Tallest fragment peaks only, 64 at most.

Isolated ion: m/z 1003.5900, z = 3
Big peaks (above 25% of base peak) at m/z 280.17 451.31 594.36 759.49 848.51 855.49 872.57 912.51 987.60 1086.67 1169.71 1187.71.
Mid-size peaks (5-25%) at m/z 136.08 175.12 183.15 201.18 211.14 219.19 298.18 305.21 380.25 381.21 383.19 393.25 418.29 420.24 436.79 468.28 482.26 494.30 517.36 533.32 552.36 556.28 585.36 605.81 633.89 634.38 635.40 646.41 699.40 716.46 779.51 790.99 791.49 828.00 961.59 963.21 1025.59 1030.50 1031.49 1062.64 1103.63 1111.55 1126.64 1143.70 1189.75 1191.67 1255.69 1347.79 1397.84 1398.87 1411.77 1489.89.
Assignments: y1 at 451.31; y2 at 552.36; y3 at 699.40; y5 at 855.49; y6 at 912.51; y7 at 1025.59; y8 at 1126.64; y9 at 1255.69; y11 at 1411.77; b1 at 420.24; b2 at 533.32; b3 at 646.41; b4 at 759.49; b5 at 872.57; b6 at 987.60; b7 at 1086.67; b8 at 1187.71; b10 at 1397.84; y3-CH4SO at 635.40; y5-CH4SO at 791.49; y6-CH4SO at 848.51; y7-CH4SO at 961.59; y8-CH4SO at 1062.64; b8-H2O at 1169.71; int PL-CO at 183.15; int PL at 211.14; int VTP-H2O at 280.17; int VTP at 298.18; int PLSLG at 468.28; intact tag at 305.21
Peptide matches: {"(+304.21)-DILLLDVTPLSLGVETLGGVM(+15.99)TK(+304.21)": "99%"}
Modified residues: an iTRAQ 8-plex tag on the N-terminus, oxidation on M21 and an iTRAQ 8-plex tag on K23
Theoretical neutral mass: 3007.7340 Da
Precursor mass error: +4.7 ppm
Explained intensity: 67%
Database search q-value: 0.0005
Source protein: Chaperone protein dnaK (dnaK, A0T0H7)
Protein's organism: Phaeodactylum tricornutum
Stretches of unproven order: P9-L10, S11-L12, G13-V14, G19-V20

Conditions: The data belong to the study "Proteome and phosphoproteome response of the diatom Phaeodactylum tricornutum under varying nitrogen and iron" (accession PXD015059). The biological material was derived from Phaeodactylum tricornutum. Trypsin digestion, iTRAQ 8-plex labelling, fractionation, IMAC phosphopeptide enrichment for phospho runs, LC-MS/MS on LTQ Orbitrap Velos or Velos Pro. Digestion was done with trypsin. Which instrument? LTQ Orbitrap Velos.